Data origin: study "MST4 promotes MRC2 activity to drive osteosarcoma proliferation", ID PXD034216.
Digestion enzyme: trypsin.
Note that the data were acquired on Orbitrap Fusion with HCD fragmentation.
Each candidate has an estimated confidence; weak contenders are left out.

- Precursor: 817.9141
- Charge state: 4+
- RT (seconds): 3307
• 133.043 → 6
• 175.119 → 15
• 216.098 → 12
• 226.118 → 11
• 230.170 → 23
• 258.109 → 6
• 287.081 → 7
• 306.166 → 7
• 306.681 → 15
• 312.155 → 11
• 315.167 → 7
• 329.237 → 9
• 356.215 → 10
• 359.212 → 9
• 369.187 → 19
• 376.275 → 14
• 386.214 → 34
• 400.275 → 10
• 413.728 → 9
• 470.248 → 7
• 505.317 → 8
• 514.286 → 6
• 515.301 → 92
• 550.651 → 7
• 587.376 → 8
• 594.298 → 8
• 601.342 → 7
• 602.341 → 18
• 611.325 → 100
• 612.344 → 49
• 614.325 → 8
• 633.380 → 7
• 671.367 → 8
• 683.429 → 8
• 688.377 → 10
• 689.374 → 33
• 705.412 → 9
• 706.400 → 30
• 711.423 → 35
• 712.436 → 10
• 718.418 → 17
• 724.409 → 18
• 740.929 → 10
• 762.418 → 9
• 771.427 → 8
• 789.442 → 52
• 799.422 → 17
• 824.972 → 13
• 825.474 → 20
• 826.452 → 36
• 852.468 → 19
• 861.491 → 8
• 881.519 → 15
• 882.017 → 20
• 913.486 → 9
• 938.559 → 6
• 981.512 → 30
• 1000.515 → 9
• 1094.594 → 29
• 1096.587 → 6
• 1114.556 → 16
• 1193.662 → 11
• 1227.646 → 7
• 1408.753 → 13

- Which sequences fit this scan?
  [+229.1629]-VADPVDSSNLDTC[+57.0215]GSISQVIEQLPQPNR (prob. 0.99)

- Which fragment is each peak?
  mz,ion
175.12,y1
386.21,y3
611.33,y5
306.17,y5 2+
724.41,y6
852.47,y7
981.51,y8
1094.59,y9
1193.66,y10
1408.75,y12
329.24,b1
400.28,b2
515.30,b3
711.42,b5
826.45,b6
913.49,b7
1000.52,b8
1114.56,b9
1227.65,b10
369.19,y3-NH3
594.30,y5-NH3
683.43,a5
216.10,int(SQ)
226.12,int(PQ)
258.11,int(EQ)
312.16,int(DPV)
315.17,int(SNL)
133.04,imm(C(cam))
230.17,tag ion

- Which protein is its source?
  TP53-binding protein 1 (TP53BP1, Q12888), residues 89 to 116.

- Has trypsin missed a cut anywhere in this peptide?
  No, none.

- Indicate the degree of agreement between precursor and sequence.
  +0.9 ppm, based on a calculated m/z of 817.9134.

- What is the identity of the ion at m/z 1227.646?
  For m/z 1227.646, the assignment is b10: the first 10 residues (VADPVDSSNL), charge 1+.